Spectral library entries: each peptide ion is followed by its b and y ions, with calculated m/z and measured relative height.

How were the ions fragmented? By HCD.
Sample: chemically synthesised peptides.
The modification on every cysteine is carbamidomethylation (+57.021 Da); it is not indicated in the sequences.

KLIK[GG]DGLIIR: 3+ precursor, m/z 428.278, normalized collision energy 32
175.119	280	y1
201.147	60	y3^2
242.186	90	b2
288.203	539	y2
299.208	30	b4^2
355.270	210	b3
356.721	10	b5^2
401.287	999	y3
464.782	60	y7^2
514.371	210	y4
521.324	10	y8^2
571.393	470	y5
597.408	30	b4
686.420	480	y6
712.435	40	b5
769.457	50	b6
882.541	40	b7
928.557	40	y7

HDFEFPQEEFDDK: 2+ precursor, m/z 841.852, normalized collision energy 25
147.113	160	y1
253.093	879	b2
262.140	320	y2
377.167	40	y3
400.162	160	b3
524.235	160	y4
529.204	320	b4
653.278	160	y5
676.273	559	b5
782.320	80	y6
901.384	40	b7
1007.432	999	y8
1030.427	40	b8
1154.500	440	y9
1159.469	160	b9
1283.543	240	y10
1306.537	80	b10
1421.564	160	b11
1430.611	639	y11
1536.591	80	b12
1545.638	360	y12

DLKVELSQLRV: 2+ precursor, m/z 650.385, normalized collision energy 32
229.118	80	b2
274.187	50	y2
357.213	150	b3
387.271	40	y3
456.282	320	b4
515.330	60	y4
536.330	669	y9^2
585.324	100	b5
591.846	50	b10^2
592.872	210	y10^2
602.362	290	y5
698.408	50	b6
715.446	340	y6
844.489	999	y7
943.557	959	y8
1071.652	120	y9

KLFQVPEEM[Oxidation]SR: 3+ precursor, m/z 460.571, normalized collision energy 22
259.160	90	b4^2
262.151	10	y2
308.694	20	b5^2
357.221	10	b6^2
382.666	999	y6^2
389.255	10	b3
409.186	30	y3
432.200	30	y7^2
517.313	360	b4
538.229	100	y4
616.382	310	b5
667.272	100	y5
764.324	460	y6
842.477	10	b7

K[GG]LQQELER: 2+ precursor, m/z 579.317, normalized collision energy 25
175.119	180	y1
304.162	80	y2
356.229	390	b2
417.246	120	y3
484.288	270	b3
546.288	190	y4
674.347	440	y5
802.405	999	y6
915.489	340	y7
983.516	110	b7

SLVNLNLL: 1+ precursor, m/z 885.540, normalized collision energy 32
201.123	909	b2
245.186	180	y2
300.192	639	b3
414.235	939	b4
472.313	130	y4
527.319	999	b5
641.362	440	b6
754.446	410	b7

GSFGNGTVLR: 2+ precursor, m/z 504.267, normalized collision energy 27
145.061	60	b2
175.119	120	y1
288.203	100	y2
292.129	30	b3
349.151	60	b4
387.271	110	y3
432.240	270	y8^2
463.194	10	b5
488.319	120	y4
545.341	490	y5
659.383	400	y6
716.405	999	y7
863.473	180	y8

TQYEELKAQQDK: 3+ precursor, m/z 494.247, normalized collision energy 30
147.113	60	y1
230.114	300	b2
262.140	70	y2
359.198	40	y6^2
390.198	30	y3
415.740	100	y7^2
480.261	90	y8^2
518.257	40	y4
544.783	190	y9^2
589.294	250	y5
626.314	999	y10^2
690.344	70	y11^2
717.389	170	y6
830.473	100	y7
959.516	120	y8
1088.558	30	y9

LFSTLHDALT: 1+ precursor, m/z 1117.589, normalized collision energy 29
261.160	60	b2
348.192	20	b3
419.214	20	y4
449.239	80	b4
556.273	679	y5
562.324	80	b5
669.357	90	y6
699.382	420	b6
770.404	60	y7
814.409	739	b7
857.436	270	y8
885.446	999	b8
998.531	879	b9
1004.505	30	y9

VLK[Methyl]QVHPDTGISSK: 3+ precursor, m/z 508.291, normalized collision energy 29
147.113	170	y1
213.160	30	b2
234.145	130	y2
321.177	110	y3
360.232	410	b6^2
402.709	999	y8^2
466.272	160	b8^2
471.238	50	y9^2
483.329	60	b4
491.282	50	y5
545.306	280	b10^2
582.397	290	b5
592.330	260	y6
601.848	200	b11^2
655.857	220	y12^2
688.880	40	b13^2
707.357	200	y7
712.399	50	y13^2
719.456	599	b6
804.410	639	y8

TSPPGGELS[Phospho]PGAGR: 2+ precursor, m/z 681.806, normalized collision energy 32
175.119	30	y1
189.087	20	b2
232.140	20	y2
303.178	10	y3
457.252	290	y5
587.766	999	y12^2
624.250	10	y6
737.334	10	y7
923.398	10	y9
1077.472	110	y11
1174.525	10	y12

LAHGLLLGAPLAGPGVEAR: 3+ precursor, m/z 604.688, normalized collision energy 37
175.119	170	y1
185.128	20	b2
246.156	360	y2
314.674	300	y6^2
322.187	90	b3
343.185	50	y7^2
375.199	110	y3
379.209	190	b4
388.245	30	b8^2
423.763	60	b9^2
472.290	50	b10^2
474.267	80	y4
483.772	90	y10^2
492.293	380	b5
531.289	320	y5
564.350	10	b12^2
605.377	310	b6
628.341	619	y6
685.363	999	y7
718.461	120	b7
756.400	959	y8
775.482	310	b8
846.520	589	b9
869.484	230	y9
943.572	10	b10
966.537	190	y10
1056.656	20	b11

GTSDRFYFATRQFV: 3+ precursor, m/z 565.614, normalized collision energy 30
118.086	130	y1
159.076	150	b2
265.155	50	y2
414.188	20	b7^2
517.237	70	b5
549.314	90	y4
650.362	450	y5
651.815	130	b11^2
664.305	120	b6
667.854	80	y10^2
715.844	250	b12^2
721.399	639	y6
725.367	120	y11^2
768.883	999	y12^2
789.378	190	b13^2
827.368	250	b7
868.468	330	y7
974.437	110	b8
1031.531	20	y8
1045.474	30	b9

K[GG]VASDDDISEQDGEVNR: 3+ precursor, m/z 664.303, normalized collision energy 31
175.119	140	y1
289.162	250	y2
342.214	170	b2
388.230	290	y3
409.194	70	y7^2
413.251	170	b3
500.283	50	b4
517.273	110	y4
523.243	80	b9^2
574.294	749	y5
615.310	60	b5
689.321	999	y6
730.337	110	b6
817.380	739	y7
845.364	959	b7
874.882	60	y16^2
946.422	310	y8
958.448	380	b8
1033.454	729	y9
1045.480	140	b9